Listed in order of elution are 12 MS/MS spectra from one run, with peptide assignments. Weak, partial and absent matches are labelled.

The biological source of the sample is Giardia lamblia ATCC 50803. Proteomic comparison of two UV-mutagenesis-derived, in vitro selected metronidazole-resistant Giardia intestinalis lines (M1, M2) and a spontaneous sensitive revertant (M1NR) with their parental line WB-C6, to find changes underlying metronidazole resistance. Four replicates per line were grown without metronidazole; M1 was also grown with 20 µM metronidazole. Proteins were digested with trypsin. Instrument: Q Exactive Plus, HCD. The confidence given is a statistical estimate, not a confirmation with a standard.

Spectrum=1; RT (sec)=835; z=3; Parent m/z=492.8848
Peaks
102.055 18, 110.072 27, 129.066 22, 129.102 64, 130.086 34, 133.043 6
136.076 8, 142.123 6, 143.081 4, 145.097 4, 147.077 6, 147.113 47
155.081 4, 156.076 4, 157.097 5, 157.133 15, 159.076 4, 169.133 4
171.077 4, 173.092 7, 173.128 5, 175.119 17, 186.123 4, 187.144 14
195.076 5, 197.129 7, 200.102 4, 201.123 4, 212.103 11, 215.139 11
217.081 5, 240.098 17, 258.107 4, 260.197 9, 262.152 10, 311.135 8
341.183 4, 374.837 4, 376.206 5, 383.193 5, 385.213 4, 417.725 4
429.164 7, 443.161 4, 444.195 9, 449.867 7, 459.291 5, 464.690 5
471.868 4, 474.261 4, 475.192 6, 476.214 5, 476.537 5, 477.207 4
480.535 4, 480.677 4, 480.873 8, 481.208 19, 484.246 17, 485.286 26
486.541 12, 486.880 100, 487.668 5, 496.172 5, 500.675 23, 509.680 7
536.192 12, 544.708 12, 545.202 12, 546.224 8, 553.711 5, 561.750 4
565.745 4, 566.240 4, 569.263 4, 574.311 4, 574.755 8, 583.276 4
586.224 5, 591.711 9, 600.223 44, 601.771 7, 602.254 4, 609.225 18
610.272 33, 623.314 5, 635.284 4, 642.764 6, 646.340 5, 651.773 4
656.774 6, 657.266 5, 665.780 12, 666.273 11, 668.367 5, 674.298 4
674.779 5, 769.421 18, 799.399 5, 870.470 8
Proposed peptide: EQAAAHQEDAQLK, carrying a calcium ion in place of two protons (+37.947 Da) at an undetermined site
Assignment confidence: very likely, 90%
Runners-up: nothing close
Source protein: Axoneme-associated protein GASP-180 (GL50803_0013475, A0A644F9I4) | Neutral mass: 1475.633 Da
Assignments: 102.055 [a1], 110.072 [immonium H], 129.102 [y1-H2O], 130.086 [y1-NH3], 143.081 [internal AA], 147.113 [y1], 200.102 [internal QA], 240.098 [b2-H2O], 258.107 [b2], 260.197 [y2], 311.135 [b3-H2O], 443.161 [b8-H2O^2], 449.867 [y12^3], 459.291 [y4], 486.880 [p-H2O^3], 500.675 [b9-H2O^2], 509.680 [b9^2], 536.192 [b10-H2O^2], 545.202 [b10^2], 565.745 [y10-H2O^2], 566.240 [y10-NH3^2], 574.311 [y5], 574.755 [y10^2], 600.223 [b11-H2O^2], 601.771 [y11-NH3^2], 609.225 [b11^2], 610.272 [y11^2], 656.774 [b12-H2O^2], 657.266 [b12-NH3^2], 665.780 [b12^2], 674.298 [y12^2]

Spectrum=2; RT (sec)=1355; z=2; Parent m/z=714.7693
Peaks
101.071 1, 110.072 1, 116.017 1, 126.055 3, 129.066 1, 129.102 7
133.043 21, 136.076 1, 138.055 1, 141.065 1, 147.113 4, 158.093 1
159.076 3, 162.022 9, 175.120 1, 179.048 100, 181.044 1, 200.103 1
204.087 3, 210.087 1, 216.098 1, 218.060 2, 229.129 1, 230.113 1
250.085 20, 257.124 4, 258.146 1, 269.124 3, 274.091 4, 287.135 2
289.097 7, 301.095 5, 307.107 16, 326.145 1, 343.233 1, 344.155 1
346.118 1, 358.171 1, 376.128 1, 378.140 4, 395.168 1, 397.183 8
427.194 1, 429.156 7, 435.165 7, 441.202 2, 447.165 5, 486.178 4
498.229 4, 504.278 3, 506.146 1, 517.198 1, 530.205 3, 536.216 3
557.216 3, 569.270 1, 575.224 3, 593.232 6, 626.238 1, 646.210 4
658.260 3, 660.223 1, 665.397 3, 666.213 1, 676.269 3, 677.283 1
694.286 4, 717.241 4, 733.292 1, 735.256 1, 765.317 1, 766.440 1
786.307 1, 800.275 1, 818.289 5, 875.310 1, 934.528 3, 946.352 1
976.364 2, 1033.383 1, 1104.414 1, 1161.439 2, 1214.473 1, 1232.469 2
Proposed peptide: GTC(cam)GAGC(cam)ATGTGAGAC(cam)
Assignment confidence: near certain, 99%
Runners-up: nothing close
Calculated mass: 1427.5228 Da | Mass error: +0.9 ppm | Matched intensity: 73% | Bond coverage: 12 of 15 | Neutral mass: 1427.524 Da | Order taken from the database: G1-T2, C3-G4, G6-C7
Assignments: 101.071 [internal GA-CO], 129.066 [internal GA], 133.043 [immonium C(cam)], 141.065 [b2-H2O], 159.076 [b2], 179.048 [y1], 200.103 [internal AGA], 216.098 [internal GTG], 218.060 [internal C(cam)G], 230.113 [internal ATG], 250.085 [y2], 257.124 [internal GAGA], 287.135 [internal GTGA], 289.097 [y3-H2O], 301.095 [b3-H2O], 307.107 [y3], 346.118 [internal C(cam)GAG], 376.128 [b4], 378.140 [y4], 429.156 [b5-H2O], 435.165 [y5], 447.165 [b5], 486.178 [b6-H2O], 536.216 [y6], 575.224 [y7-H2O], 593.232 [y7], 646.210 [b7-H2O], 676.269 [y8-H2O], 694.286 [y8], 717.241 [b8-H2O], 735.256 [b8], 765.317 [y9], 818.289 [b9-H2O], 875.310 [b10-H2O], 976.364 [b11-H2O], 1033.383 [b12-H2O], 1104.414 [b13-H2O], 1161.439 [b14-H2O], 1232.469 [b15-H2O]

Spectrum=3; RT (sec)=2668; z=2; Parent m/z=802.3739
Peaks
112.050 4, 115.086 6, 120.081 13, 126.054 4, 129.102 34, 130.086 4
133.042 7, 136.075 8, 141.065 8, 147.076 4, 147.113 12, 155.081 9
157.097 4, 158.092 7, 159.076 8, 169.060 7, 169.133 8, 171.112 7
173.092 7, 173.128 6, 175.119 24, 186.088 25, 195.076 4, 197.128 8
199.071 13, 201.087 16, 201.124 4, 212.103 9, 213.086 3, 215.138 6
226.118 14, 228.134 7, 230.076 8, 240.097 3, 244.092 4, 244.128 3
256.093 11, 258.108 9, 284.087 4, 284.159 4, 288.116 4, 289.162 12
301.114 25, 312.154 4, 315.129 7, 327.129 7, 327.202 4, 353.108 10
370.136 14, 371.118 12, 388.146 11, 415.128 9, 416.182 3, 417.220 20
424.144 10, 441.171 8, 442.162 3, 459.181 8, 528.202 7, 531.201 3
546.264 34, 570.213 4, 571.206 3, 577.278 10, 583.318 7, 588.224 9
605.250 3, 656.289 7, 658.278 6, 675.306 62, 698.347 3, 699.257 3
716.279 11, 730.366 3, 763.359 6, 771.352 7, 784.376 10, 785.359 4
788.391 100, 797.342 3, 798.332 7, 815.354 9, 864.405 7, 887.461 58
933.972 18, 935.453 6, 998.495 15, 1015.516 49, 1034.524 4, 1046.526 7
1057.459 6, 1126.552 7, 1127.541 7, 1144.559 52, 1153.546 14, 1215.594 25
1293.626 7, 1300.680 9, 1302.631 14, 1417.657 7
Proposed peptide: ANDSAEQVIEEQNR isolated at M+1
Assignment confidence: near certain, 99%
Runners-up: nothing close
Calculated mass: 1601.7281 Da | Matched intensity: 64% | Bond coverage: 12 of 13 | Source protein: Kelch repeat-containing protein (GL50803_0015054, A8BQU3) | Neutral mass: 1602.733 Da (M+1 peak) | Order taken from the database: A1-N2
Assignments: 141.065 [internal SA-H2O], 158.092 [a2], 159.076 [internal SA], 169.060 [b2-NH3], 173.092 [internal AE-CO], 175.119 [y1], 186.088 [b2], 201.087 [internal AE], 228.134 [internal QV], 230.076 [internal ND], 240.097 [internal EQ-H2O], 258.108 [internal EQ], 284.087 [b3-NH3], 288.116 [internal SAE], 289.162 [y2], 301.114 [b3], 370.136 [b4-H2O], 371.118 [b4-NH3], 388.146 [b4], 417.220 [y3], 441.171 [b5-H2O], 459.181 [b5], 546.264 [y4], 570.213 [b6-H2O], 571.206 [b6-NH3], 588.224 [b6], 658.278 [y5-NH3], 675.306 [y5], 699.257 [b7-NH3], 716.279 [b7], 788.391 [y6], 797.342 [b8-H2O], 798.332 [b8-NH3], 815.354 [b8], 887.461 [y7], 998.495 [y8-NH3], 1015.516 [y8], 1126.552 [y9-H2O], 1127.541 [y9-NH3], 1144.559 [y9], 1215.594 [y10], 1302.631 [y11], 1417.657 [y12]

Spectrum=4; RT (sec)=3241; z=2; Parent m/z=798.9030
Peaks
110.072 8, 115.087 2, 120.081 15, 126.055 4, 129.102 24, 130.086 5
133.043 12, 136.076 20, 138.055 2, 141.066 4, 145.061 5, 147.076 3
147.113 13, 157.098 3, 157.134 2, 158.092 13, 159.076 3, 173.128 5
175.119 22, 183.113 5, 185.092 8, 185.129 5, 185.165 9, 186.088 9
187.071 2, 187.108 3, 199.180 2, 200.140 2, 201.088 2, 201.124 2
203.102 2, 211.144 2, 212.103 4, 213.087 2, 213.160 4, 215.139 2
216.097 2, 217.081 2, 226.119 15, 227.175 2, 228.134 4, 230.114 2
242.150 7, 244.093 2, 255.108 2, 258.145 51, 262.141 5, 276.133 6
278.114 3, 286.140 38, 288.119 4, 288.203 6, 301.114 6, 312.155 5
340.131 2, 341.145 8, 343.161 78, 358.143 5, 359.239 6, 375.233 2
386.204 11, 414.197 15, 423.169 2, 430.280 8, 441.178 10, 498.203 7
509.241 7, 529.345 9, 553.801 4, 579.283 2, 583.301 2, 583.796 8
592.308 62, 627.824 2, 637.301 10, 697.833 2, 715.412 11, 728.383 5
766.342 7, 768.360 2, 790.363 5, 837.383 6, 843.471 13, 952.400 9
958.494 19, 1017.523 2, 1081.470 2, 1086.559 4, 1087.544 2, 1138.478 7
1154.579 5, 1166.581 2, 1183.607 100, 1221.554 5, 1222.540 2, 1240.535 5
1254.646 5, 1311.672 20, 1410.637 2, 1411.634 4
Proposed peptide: D(cam)LGAPQDQGEVAALR
Assignment confidence: toss-up, 40%
Runners-up: (cam)-DLGAPQDQGEVAALR, long shot, 30%; anything else, long shot, 30%
Neutral mass: 1595.791 Da
Assignments under the best match: 145.061 [a1], 157.134 [internal AL-CO], 158.092 [y1-NH3], 159.076 [internal GE-CO], 175.119 [y1], 185.129 [internal AL], 186.088 [internal QG], 187.071 [internal GE], 216.097 [internal QD-CO], 226.119 [internal PQ], 242.150 [internal LGA], 244.093 [internal QD], 258.145 [a2], 286.140 [b2], 288.203 [y2], 301.114 [internal DQG], 341.145 [internal PQD], 343.161 [b3], 359.239 [y3], 386.204 [a4], 414.197 [b4], 430.280 [y4], 529.345 [y5], 583.301 [y11-H2O^2], 583.796 [y11-NH3^2], 592.308 [y11^2], 627.824 [y12^2], 715.412 [y7], 843.471 [y8], 958.494 [y9], 1086.559 [y10], 1166.581 [y11-NH3], 1183.607 [y11], 1221.554 [b12-NH3], 1254.646 [y12], 1311.672 [y13]

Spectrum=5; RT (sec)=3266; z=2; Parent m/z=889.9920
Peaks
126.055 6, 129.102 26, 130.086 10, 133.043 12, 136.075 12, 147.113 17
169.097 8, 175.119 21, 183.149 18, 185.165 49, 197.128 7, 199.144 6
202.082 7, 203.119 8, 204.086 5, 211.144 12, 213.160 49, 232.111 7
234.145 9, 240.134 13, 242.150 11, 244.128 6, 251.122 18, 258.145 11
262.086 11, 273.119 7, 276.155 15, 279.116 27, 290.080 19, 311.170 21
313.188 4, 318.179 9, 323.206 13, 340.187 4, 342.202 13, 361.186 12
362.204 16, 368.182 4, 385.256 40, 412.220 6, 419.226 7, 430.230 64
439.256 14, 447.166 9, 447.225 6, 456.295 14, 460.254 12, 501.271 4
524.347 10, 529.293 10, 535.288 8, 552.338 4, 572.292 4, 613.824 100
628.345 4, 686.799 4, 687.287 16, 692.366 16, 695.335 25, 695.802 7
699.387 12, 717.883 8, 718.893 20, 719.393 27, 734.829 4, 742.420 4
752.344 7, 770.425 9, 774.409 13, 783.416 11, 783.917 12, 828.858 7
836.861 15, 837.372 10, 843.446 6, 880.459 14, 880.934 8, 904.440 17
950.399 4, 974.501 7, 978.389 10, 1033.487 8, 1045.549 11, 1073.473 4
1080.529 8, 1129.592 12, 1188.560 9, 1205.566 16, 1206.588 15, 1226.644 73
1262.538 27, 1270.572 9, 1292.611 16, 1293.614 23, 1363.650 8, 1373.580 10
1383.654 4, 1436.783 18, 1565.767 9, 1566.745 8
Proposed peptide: VIEPLPPKPDYGPVEK isolated at M+1
Assignment confidence: near certain, 99%
Runners-up: nothing close
Calculated mass: 1776.9662 Da | Matched intensity: 41% | Bond coverage: 10 of 15 | Source protein: Uncharacterized protein (GL50803_0017055, A8BNT2) | Neutral mass: 1777.969 Da (M+1 peak) | Order taken from the database: V1-I2, P7-K8, P9-D10, G12-V14
Assignments: 129.102 [y1-H2O], 130.086 [y1-NH3], 136.075 [immonium Y], 147.113 [y1], 185.165 [a2], 213.160 [b2], 258.145 [y2-H2O], 276.155 [y2], 323.206 [internal PPK], 340.187 [internal IEP], 342.202 [b3], 439.256 [b4], 524.347 [a5], 529.293 [y5], 535.288 [internal PPKPD], 552.338 [b5], 613.824 [y11^2], 692.366 [y6], 718.893 [y13^2], 719.393 [y13^2 M+1], 774.409 [y14-H2O^2], 783.416 [y14^2], 783.917 [y14^2 M+1], 904.440 [y8], 1129.592 [y10], 1226.644 [y11], 1436.783 [y13]

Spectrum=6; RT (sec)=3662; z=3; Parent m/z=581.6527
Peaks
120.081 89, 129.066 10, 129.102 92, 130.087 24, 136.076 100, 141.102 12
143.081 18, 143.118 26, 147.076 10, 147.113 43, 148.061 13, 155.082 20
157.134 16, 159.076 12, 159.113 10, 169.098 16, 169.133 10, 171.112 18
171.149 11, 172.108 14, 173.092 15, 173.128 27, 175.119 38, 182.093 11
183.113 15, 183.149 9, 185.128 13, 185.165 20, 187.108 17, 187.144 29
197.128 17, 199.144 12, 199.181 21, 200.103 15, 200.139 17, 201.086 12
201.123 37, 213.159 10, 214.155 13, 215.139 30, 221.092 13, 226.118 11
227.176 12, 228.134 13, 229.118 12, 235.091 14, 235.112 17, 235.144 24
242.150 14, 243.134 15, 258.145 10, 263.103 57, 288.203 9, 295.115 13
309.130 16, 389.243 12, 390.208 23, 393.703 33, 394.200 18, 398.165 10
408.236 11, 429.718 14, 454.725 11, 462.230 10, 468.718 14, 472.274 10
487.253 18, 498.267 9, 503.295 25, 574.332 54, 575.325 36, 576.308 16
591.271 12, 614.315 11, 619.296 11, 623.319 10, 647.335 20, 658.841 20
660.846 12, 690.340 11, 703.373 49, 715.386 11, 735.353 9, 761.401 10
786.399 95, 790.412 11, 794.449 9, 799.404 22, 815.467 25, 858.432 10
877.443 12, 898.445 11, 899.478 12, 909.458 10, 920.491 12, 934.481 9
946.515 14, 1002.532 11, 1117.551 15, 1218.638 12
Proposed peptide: QALLAKDGELEALQSR isolated at M+1
Assignment confidence: near certain, 99%
Runners-up: nothing close
Calculated mass: 1740.9370 Da | Matched intensity: 17% | Bond coverage: 11 of 15 | Neutral mass: 1741.936 Da (M+1 peak) | Order taken from the database: Q1-A2, G8-L10, Q14-S15
Assignments: 172.108 [a2], 175.119 [y1], 182.093 [b2-H2O], 200.103 [b2], 390.208 [y3], 503.295 [y4], 574.332 [y5], 576.308 [b11-NH3^2], 614.315 [y11-H2O^2], 623.319 [y11^2], 658.841 [y12^2], 703.373 [y6], 715.386 [y13^2], 909.458 [b9-NH3], 1002.532 [y9], 1117.551 [y10]

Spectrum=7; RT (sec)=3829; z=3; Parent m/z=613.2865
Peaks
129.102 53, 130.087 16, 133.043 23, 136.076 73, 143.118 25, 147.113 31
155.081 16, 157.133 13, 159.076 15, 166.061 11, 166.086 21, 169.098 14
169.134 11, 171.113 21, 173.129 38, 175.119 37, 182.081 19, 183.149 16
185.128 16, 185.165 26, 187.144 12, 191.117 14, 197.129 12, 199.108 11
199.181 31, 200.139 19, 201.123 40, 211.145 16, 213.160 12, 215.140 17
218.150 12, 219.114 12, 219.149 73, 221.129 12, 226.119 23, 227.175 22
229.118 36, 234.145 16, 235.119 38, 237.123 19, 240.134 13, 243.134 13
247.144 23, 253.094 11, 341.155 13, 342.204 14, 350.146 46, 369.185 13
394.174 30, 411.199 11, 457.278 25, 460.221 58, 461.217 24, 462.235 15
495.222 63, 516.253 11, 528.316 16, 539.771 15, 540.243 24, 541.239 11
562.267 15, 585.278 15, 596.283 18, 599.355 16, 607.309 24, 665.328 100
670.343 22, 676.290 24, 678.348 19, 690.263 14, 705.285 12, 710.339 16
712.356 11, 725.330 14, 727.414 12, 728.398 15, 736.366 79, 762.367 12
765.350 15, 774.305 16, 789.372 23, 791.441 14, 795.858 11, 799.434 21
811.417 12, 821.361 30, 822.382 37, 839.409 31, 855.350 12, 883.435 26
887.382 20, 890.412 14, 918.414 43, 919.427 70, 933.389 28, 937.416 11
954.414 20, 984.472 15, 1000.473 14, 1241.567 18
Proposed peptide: VFPHDPC(cam)TFAGITC(cam)SK isolated at M+1
Assignment confidence: near certain, 99%
Runners-up: nothing close
Calculated mass: 1835.8335 Da | Matched intensity: 28% | Bond coverage: 9 of 15 | Source protein: Leucine-rich repeat protein (GL50803_004039, E2RU25) | Neutral mass: 1836.838 Da (M+1 peak) | Order taken from the database: V1-F2, P3-D5, P6-T8, G11-I12
Assignments: 129.102 [y1-H2O], 130.087 [y1-NH3], 133.043 [immonium C(cam)], 147.113 [y1], 219.149 [a2], 234.145 [y2], 247.144 [b2], 350.146 [internal PHD], 394.174 [y3], 495.222 [y4], 596.283 [b5], 665.328 [y6], 736.366 [y7], 795.858 [y14^2], 883.435 [y8], 954.414 [b8], 1241.567 [y11]

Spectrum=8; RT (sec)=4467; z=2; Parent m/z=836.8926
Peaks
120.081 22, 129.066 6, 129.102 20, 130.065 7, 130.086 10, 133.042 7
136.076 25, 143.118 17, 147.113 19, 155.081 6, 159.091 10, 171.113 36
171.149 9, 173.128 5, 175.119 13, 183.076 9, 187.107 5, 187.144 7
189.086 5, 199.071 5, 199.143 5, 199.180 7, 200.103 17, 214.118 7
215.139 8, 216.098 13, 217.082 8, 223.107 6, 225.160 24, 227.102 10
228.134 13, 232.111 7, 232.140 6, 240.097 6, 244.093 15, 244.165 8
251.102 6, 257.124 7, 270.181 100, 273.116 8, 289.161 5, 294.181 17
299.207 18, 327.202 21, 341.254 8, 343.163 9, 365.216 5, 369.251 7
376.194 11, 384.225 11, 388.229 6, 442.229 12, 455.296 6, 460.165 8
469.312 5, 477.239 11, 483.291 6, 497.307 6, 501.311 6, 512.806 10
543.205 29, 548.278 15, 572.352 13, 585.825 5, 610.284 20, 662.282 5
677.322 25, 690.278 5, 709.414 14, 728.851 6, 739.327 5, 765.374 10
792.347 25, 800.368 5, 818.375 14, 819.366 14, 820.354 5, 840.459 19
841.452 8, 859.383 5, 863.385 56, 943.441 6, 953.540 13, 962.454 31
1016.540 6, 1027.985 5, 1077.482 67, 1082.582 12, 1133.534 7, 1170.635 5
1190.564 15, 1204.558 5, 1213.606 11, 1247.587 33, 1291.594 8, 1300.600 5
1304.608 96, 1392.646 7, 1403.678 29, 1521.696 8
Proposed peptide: SENEMEIMHALVNR
Assignment confidence: very likely, 90%
Runners-up: nothing close
Calculated mass: 1671.7709 Da | Mass error: -0.1 ppm | Matched intensity: 10% | Bond coverage: 11 of 13 | Neutral mass: 1671.771 Da | Order taken from the database: S1-E2, N3-E4
Assignments: 175.119 [y1], 189.086 [a2], 199.071 [b2-H2O], 217.082 [b2], 289.161 [y2], 388.229 [y3], 460.165 [b4], 501.311 [y4], 572.352 [y5], 709.414 [y6], 728.851 [y12^2], 840.459 [y7], 953.540 [y8], 1082.582 [y9], 1213.606 [y10]

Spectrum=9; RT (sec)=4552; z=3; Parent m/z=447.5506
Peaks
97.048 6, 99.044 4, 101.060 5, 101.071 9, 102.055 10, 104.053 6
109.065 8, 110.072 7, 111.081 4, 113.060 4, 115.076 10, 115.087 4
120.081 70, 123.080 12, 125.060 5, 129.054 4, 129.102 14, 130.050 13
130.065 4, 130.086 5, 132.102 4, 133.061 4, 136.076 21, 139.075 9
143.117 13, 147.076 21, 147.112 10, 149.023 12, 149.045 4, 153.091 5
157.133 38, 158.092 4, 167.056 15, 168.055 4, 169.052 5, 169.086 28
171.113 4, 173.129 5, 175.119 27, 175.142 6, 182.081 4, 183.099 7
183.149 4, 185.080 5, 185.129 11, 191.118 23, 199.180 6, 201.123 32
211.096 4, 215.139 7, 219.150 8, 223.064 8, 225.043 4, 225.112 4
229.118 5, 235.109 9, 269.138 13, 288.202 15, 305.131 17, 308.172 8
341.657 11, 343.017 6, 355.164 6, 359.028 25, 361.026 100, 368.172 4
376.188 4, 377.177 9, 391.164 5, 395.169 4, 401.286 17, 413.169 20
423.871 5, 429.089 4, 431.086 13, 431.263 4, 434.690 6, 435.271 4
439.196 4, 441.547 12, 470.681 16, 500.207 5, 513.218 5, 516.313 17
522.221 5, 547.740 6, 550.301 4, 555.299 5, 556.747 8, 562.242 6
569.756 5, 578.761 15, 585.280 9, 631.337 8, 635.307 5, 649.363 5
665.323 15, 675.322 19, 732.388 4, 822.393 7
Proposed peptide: ALLSADTDDLLR, carrying a calcium ion in place of two protons (+37.947 Da) at an undetermined site
Assignment confidence: very likely, 90%
Runners-up: nothing close
Source protein: Coiled-coil protein (GL50803_00113677, A0A644F1V6) | Neutral mass: 1339.630 Da
Assignments: 157.133 [a2], 158.092 [y1-NH3], 175.119 [y1], 185.129 [b2], 288.202 [y2], 401.286 [y3], 423.871 [y11^3], 441.547 [p-H2O^3], 513.218 [y9-H2O^2], 516.313 [y4], 522.221 [y9^2], 569.756 [y10-H2O^2], 578.761 [y10^2], 631.337 [y5], 635.307 [y11^2], 732.388 [y6]

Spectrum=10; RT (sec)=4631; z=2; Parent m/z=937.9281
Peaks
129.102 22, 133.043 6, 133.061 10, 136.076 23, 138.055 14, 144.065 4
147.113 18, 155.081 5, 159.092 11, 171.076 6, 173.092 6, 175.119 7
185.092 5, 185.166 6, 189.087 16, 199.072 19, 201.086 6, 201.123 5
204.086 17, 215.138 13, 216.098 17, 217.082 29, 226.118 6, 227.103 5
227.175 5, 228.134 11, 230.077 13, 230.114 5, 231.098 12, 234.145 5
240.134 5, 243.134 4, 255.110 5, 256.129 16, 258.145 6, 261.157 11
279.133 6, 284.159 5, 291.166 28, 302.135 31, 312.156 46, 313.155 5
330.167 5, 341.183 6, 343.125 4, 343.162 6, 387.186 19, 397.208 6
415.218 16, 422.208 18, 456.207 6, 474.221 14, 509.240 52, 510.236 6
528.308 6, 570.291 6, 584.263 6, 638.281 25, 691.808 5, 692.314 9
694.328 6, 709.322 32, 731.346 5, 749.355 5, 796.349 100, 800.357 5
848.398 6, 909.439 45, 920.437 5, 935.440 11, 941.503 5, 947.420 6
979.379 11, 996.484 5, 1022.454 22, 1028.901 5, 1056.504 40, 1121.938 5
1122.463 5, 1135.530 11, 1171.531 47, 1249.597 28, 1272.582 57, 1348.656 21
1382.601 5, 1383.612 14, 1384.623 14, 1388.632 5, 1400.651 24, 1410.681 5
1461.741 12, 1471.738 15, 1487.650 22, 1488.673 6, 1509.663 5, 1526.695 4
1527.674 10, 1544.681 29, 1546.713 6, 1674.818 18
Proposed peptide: DTLGSQTDFLSAESMGSK isolated at M+1
Assignment confidence: near certain, 99%
Runners-up: nothing close
Calculated mass: 1872.8411 Da | Matched intensity: 61% | Bond coverage: 16 of 17 | Source protein: Ankyrin repeat protein 1 (GL50803_003746, A8B4W8) | Neutral mass: 1873.842 Da (M+1 peak) | Order taken from the database: D1-T2
Assignments: 129.102 [y1-H2O], 147.113 [y1], 173.092 [internal AE-CO], 189.087 [a2], 199.072 [b2-H2O], 201.086 [internal AE], 201.123 [internal LS], 215.138 [internal TL], 216.098 [internal SQ], 217.082 [b2], 230.114 [internal QT], 234.145 [y2], 240.134 [internal LGS-H2O], 258.145 [internal LGS], 291.166 [y3], 312.156 [b3-H2O], 330.167 [b3], 387.186 [b4], 422.208 [y4], 456.207 [b5-H2O], 474.221 [b5], 509.240 [y5], 584.263 [b6-H2O], 638.281 [y6], 691.808 [y13-H2O^2], 692.314 [y13-NH3^2], 709.322 [y7], 796.349 [y8], 909.439 [y9], 947.420 [b9-H2O], 1056.504 [y10], 1171.531 [y11], 1272.582 [y12], 1383.612 [y13-NH3], 1384.623 [y13-NH3 M+1], 1400.651 [y13], 1487.650 [y14], 1526.695 [y15-H2O], 1527.674 [y15-NH3], 1544.681 [y15]

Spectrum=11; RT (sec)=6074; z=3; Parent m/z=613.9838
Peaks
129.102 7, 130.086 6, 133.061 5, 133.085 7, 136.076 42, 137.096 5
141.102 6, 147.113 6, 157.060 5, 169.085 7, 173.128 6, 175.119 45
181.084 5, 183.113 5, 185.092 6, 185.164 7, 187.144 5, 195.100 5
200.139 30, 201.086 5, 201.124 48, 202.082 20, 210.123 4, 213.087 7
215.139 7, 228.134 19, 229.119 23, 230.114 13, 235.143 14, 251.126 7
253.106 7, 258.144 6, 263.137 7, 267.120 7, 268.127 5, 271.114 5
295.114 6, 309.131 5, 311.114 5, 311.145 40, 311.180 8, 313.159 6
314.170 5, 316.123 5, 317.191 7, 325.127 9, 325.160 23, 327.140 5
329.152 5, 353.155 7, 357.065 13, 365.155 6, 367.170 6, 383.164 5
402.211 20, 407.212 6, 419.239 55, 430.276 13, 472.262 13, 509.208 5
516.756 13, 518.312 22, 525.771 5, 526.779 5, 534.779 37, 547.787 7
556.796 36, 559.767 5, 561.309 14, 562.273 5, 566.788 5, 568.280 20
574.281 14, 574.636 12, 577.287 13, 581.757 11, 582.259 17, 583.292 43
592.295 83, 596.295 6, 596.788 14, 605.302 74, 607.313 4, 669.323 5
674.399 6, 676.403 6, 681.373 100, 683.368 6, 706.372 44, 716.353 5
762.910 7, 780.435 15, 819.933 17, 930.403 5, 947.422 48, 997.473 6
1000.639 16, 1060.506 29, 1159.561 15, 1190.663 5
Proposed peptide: SNNLPNGLDLVYVPFR and a sodium ion in place of a proton (+21.982 Da), position not fixed by the fragments
Assignment confidence: very likely, 90%
Runners-up: nothing close
Source protein: Arginine deiminase (GL50803_00112103, E2RU36) | Neutral mass: 1838.930 Da
Assignments: 136.076 [immonium Y], 175.119 [y1], 202.082 [b2], 210.123 [y3^2], 316.123 [b3], 402.211 [y3-NH3], 419.239 [y3], 518.312 [y4], 681.373 [y5], 706.372 [y12^2], 762.910 [y13^2], 780.435 [y6], 819.933 [y14^2], 930.403 [b9-NH3], 947.422 [b9], 1060.506 [b10], 1159.561 [b11]

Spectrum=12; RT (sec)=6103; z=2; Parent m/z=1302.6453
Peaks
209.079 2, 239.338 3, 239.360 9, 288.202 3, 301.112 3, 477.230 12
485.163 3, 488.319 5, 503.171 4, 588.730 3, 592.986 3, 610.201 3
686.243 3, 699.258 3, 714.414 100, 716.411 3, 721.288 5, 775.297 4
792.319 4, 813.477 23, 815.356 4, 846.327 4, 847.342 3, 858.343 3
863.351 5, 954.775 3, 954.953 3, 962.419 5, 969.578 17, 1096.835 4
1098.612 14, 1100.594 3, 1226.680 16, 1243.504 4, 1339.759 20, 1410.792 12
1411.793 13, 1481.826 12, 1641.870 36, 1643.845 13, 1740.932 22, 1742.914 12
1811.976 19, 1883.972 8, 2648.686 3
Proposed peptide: FSGNEDAAAVC(cam)AALQEGVVPETVLR isolated at M+1
Assignment confidence: near certain, 99%
Runners-up: nothing close
Calculated mass: 2602.2697 Da | Matched intensity: 75% | Bond coverage: 14 of 24 | Source protein: Nucleolar protein 56 (GL50803_0010577, A8BK61) | Neutral mass: 2603.276 Da (M+1 peak) | Order taken from the database: F1-A7, G17-V18, P20-E21, T22-V23, L24-R25
Assignments: 288.202 [y2], 301.112 [internal GNE], 488.319 [y4], 714.414 [y6], 721.288 [b7], 775.297 [b8-NH3], 792.319 [b8], 813.477 [y7], 846.327 [b9-NH3], 863.351 [b9], 962.419 [b10], 969.578 [y9], 1098.612 [y10], 1226.680 [y11], 1339.759 [y12], 1410.792 [y13], 1411.793 [y13 M+1], 1481.826 [y14], 1641.870 [y15], 1740.932 [y16], 1811.976 [y17]